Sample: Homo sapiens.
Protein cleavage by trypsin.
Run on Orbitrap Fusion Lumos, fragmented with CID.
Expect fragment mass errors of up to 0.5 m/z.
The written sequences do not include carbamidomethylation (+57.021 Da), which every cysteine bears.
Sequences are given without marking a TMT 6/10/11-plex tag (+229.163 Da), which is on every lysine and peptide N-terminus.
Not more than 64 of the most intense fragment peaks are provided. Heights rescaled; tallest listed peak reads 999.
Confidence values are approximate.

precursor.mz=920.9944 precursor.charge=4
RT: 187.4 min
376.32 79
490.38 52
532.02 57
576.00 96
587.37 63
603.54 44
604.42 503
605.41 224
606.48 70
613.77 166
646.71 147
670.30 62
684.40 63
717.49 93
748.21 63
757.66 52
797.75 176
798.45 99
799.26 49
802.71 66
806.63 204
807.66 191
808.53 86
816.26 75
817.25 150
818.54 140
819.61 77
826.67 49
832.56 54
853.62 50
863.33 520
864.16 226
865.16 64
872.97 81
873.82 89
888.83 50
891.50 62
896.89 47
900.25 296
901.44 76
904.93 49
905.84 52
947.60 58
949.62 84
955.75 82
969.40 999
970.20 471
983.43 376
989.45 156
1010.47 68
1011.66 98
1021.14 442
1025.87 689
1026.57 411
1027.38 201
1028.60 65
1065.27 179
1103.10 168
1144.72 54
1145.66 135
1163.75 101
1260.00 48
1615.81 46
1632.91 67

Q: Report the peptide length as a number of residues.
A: The peptide has 31 residues.

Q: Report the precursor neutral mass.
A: 3679.948 Da = 4 × (m/z − 1.00728).

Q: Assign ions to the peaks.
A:
ion	m/z
y1+ +K	376.32
y2+ +N	490.38
y3+ +N	604.42
y4+ +I	717.49
y5+ +T	818.54
y6+ +E	947.60
y8+ +DT	1163.75
y13++	872.97
b7+	983.43
b15++	806.63
b16++ +L	863.33
b16+++	576.00
b17+++ +L	613.77
b18++ +V	969.40
b18+++	646.71
b19++ +L	1025.87
b23++	1260.00
y3-NH3+	587.37
y8-H2O+	1145.66
b20-H2O++	1065.27
b28+++ or y16-H2O++	1026.57
y3+ isotope	605.41
y5+ isotope	819.61

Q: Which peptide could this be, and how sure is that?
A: {"HYASHTGGAVGASSVLLVLPEELDTETINNK": "secure, 99%"}

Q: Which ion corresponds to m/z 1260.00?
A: The peak at m/z 1260.00 is the ion b23++, which here means the first 23 residues (HYASHTGGAVGASSVLLVLPEEL), charge 2+.

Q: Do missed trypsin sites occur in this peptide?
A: No site was missed.

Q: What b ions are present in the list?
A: b7, b15, b16, b17, b18, b19 and b23.

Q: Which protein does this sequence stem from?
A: Serine beta-lactamase-like protein LACTB, mitochondrial (LACTB, P83111), residues 481 to 511.